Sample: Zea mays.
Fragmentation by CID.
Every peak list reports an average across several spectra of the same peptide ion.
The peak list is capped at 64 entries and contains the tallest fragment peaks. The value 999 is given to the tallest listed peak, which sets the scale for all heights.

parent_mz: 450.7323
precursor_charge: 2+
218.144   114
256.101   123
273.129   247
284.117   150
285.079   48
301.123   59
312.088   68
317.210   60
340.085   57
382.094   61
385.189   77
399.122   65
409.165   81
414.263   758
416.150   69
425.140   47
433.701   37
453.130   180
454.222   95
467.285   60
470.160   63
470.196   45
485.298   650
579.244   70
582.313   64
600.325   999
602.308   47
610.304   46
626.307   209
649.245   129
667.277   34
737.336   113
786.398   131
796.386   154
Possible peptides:
1. NWDAPVAK (99%)
Calculated monoisotopic mass: 899.4501 Da; Bond coverage: 6 of 7; Stretches of unproven order: A7-K8
Ions assigned:
- y2, 218.144
- y3, 317.210
- y4, 414.263
- y5, 485.298
- y6, 600.325
- y7, 786.398
- b2, 301.123
- b3, 416.150
- y6-H2O, 582.313
- y7-NH3²⁺, 385.189
- b3-NH3, 399.122
- b4-NH3, 470.160
- a2, 273.129
- internal DAP, 284.117
- internal WDAP, 470.196